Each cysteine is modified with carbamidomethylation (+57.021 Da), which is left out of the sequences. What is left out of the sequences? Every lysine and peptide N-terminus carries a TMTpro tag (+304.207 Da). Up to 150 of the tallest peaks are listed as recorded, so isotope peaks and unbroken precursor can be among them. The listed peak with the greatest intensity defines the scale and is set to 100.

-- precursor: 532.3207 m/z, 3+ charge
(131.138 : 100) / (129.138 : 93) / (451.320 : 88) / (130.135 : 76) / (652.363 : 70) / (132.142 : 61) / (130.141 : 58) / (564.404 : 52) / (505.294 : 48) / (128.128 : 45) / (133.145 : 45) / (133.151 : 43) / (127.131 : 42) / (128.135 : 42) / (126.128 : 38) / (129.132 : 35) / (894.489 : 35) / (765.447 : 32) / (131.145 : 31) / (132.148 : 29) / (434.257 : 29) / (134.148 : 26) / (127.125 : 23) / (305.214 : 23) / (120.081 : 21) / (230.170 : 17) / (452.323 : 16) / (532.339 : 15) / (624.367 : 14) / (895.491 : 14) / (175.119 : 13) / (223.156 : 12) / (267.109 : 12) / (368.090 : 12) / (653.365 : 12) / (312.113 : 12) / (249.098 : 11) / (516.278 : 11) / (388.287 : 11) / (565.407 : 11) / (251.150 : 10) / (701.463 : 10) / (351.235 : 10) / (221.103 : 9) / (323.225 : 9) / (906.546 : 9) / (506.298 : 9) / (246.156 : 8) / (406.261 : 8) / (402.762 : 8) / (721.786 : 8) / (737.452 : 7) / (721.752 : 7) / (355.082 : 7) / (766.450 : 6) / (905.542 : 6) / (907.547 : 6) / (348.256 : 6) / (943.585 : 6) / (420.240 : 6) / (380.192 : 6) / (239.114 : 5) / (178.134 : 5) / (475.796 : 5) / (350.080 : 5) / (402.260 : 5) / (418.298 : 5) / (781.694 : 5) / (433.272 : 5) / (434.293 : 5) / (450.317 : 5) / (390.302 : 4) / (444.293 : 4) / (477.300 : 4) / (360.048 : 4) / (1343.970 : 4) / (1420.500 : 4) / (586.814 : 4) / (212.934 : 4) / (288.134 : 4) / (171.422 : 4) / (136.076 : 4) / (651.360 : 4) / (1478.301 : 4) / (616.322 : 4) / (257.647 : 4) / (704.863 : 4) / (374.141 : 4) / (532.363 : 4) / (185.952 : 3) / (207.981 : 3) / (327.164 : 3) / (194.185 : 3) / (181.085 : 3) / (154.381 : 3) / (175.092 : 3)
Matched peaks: 120.08 = immonium F, 126.13 = reporter ion, 127.13 = reporter ion, 127.13 = reporter ion, 128.13 = reporter ion, 128.14 = reporter ion, 129.13 = reporter ion, 129.14 = reporter ion, 130.14 = reporter ion, 130.14 = reporter ion, 131.14 = reporter ion, 131.15 = reporter ion, 132.14 = reporter ion, 132.15 = reporter ion, 133.15 = reporter ion, 133.15 = reporter ion, 134.15 = reporter ion, 223.16 = internal-HL-CO, 239.11 = internal-EH-CO, 249.10 = internal-EH-H2O, 251.15 = internal-HL, 267.11 = internal-EH, 305.21 = tag ion, 351.24 = y3(2+), 380.19 = internal-LEH, 406.26 = a1, 434.26 = b1, 434.29 = y1-NH3, 451.32 = y1, 452.32 = y1 13C, 477.30 = a2, 505.29 = b2, 506.30 = b2 13C, 516.28 = b6(2+), 564.40 = y2, 565.41 = y2 13C, 624.37 = a3, 652.36 = b3, 653.37 = b3 13C, 701.46 = y3, 737.45 = a4, 765.45 = b4, 766.45 = b4 13C, 894.49 = b5, 895.49 = b5 13C, 943.59 = y5
Top hit: EAFLEHLK
Confidence in the match: 0.99
Precursor mass error: +1.7 ppm
Share of listed intensity explained: 82%
Cleavages seen: 7 of 7
Precursor neutral mass: 1593.940 Da

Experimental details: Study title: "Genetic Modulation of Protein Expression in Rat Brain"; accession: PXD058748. Sample origin: Rattus norvegicus. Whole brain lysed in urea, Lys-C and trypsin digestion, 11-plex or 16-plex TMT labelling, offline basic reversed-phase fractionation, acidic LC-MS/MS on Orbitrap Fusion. The sample: material: whole brain. Proteins were subjected to digestion with trypsin. Acquired on Orbitrap Fusion with HCD.